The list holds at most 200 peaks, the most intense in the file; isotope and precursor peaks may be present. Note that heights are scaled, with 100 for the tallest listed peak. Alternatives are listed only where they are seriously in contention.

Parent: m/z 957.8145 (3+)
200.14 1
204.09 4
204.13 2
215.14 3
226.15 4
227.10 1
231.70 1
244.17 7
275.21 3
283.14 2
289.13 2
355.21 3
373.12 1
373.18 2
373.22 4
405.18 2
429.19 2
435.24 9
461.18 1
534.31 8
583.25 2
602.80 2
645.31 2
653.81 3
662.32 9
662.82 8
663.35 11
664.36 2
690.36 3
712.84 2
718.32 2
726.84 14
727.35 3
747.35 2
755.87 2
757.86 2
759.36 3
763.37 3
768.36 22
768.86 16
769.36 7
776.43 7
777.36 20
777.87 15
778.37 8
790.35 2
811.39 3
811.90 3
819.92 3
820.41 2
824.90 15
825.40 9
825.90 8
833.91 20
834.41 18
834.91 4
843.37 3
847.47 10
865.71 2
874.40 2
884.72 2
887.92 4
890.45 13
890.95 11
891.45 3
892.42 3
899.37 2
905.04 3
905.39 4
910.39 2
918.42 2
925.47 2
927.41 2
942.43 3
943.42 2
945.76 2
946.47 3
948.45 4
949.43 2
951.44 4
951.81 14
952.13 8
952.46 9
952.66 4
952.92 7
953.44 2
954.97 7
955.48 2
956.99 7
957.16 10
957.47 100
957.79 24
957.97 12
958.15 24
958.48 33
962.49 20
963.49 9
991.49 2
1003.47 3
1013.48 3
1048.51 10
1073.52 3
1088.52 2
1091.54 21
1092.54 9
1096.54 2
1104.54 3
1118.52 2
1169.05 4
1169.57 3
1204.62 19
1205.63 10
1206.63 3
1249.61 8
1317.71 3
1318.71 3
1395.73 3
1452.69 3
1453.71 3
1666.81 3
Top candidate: KPFPINHGETSDETLLEDAIEVC(cam)KK isolated at M+1
Probability correct: 90%
Molecular formula: C125H200N32O43S
Monoisotopic mass: 2869.4168 Da
Matched intensity: 65%
Bond coverage: 14 of 24
Protein match: Ubiquitin carboxyl-terminal hydrolase isozyme L3 (UCHL3, P15374)
Protein's organism: Homo sapiens
Precursor neutral mass: 2870.422 Da (M+1 peak)
Marked peaks: 215.14 is int TL, 226.15 is b2, 275.21 is y2, 289.13 is int C(cam)K, 355.21 is b3-H2O, 373.22 is b3, 429.19 is int LEDA, 435.24 is y3, 534.31 is y4, 653.81 is b12-NH3++, 662.32 is b12++, 662.82 is b12++ 13C, 663.35 is y5, 718.32 is b13-NH3++, 726.84 is b13++, 727.35 is b13++ 13C, 768.36 is b14-H2O++, 768.86 is b14-H2O++ 13C, 769.36 is b14-H2O++ 13C2, 776.43 is y6, 777.36 is b14++, 777.87 is b14++ 13C, 778.37 is b14++ 13C2, 824.90 is b15-H2O++, 825.40 is b15-H2O++ 13C, 825.90 is b15-H2O++ 13C2, 833.91 is b15++, 834.41 is b15++ 13C, 834.91 is b15++ 13C2, 847.47 is y7, 890.45 is b16++, 890.95 is b16++ 13C, 891.45 is b16++ 13C2, 946.47 is b17-NH3++, 951.81 is prec-NH3+++, 954.97 is b17++, 957.47 is prec+++, 962.49 is y8, 963.49 is y8 13C, 1003.47 is b18-H2O++, 1073.52 is y9-H2O, 1091.54 is y9, 1092.54 is y9 13C, 1104.54 is b20++, 1169.05 is b21++, 1204.62 is y10, 1205.63 is y10 13C, 1206.63 is y10 13C2, 1249.61 is y22++, 1317.71 is y11, 1318.71 is y11 13C, 1452.69 is b13, 1666.81 is b15

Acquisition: Derived from Homo sapiens. Experimental condition: material: colon mucosal biopsy (sigmoid colon); clinical group: healthy; treatment: RNAlater; time: 0 min before stabilization; method: label-free nanoLC-MS/MS, Q Exactive Plus, positive HCD. Enzymatic digestion was performed using trypsin. The experiment used HCD for fragmentation.